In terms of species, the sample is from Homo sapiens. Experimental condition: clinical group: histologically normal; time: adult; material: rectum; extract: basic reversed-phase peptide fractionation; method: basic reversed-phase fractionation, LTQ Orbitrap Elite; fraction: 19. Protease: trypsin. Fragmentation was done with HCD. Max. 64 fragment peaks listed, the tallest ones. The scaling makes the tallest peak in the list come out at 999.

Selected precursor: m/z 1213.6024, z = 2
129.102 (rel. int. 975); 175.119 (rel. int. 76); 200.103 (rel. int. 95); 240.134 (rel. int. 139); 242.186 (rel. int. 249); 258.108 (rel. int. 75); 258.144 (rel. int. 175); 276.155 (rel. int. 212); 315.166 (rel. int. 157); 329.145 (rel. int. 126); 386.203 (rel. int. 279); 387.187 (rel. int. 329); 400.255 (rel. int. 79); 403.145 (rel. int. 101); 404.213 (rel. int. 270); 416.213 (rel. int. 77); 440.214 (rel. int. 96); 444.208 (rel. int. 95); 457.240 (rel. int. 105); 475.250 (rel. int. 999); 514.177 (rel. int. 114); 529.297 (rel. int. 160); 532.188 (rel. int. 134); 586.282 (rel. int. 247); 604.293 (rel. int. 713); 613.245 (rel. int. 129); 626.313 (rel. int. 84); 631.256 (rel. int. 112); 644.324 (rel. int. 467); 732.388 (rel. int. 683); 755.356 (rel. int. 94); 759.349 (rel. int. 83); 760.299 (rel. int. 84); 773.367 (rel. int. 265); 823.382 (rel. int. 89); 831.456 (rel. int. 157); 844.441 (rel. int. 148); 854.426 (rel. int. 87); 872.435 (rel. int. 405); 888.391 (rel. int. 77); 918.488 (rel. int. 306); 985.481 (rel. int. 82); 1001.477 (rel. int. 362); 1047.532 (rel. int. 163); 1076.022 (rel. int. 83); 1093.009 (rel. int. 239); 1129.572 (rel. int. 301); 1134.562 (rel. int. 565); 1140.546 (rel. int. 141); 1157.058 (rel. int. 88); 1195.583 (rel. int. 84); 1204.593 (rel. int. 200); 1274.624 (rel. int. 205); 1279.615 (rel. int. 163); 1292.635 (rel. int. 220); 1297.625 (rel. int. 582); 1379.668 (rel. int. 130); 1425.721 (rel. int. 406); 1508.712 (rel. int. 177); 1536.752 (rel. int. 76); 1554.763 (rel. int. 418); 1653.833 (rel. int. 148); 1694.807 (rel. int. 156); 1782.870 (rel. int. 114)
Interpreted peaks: 129.102 (y1-H2O), 200.103 (internal AQ), 242.186 (b2), 258.108 (internal QE), 258.144 (y2-H2O), 276.155 (y2), 329.145 (internal EAQ), 386.203 (y3-H2O), 387.187 (y3-NH3), 400.255 (b4), 403.145 (internal GTED), 404.213 (y3), 416.213 (internal KGTE), 457.240 (y4-H2O), 475.250 (y4), 529.297 (b5), 586.282 (y5-H2O), 604.293 (y5), 626.313 (b6-H2O), 644.324 (b6), 732.388 (y6), 755.356 (b7-H2O), 773.367 (b7), 831.456 (y7), 844.441 (a8), 854.426 (b8-H2O), 872.435 (b8), 918.488 (y8), 1001.477 (b9), 1047.532 (y9), 1076.022 (b19(2+)), 1093.009 (y19(2+)), 1129.572 (b10), 1134.562 (y10), 1140.546 (b20(2+)), 1157.058 (y20(2+)), 1204.593 (prec-H2O(2+)), 1274.624 (b11-H2O), 1279.615 (y11-H2O), 1292.635 (b11), 1297.625 (y11), 1379.668 (b12), 1425.721 (y12), 1508.712 (b13), 1536.752 (y13-H2O), 1554.763 (y13), 1653.833 (y14), 1694.807 (b15), 1782.870 (y15)
Best match: LKGTEDEVEKYSESVKEAQEK
Conf.: 99%
Error: +1.7 ppm | Species: Homo sapiens | Observed mass: 2425.190 Da | Residues whose order the peaks leave open: G3-T4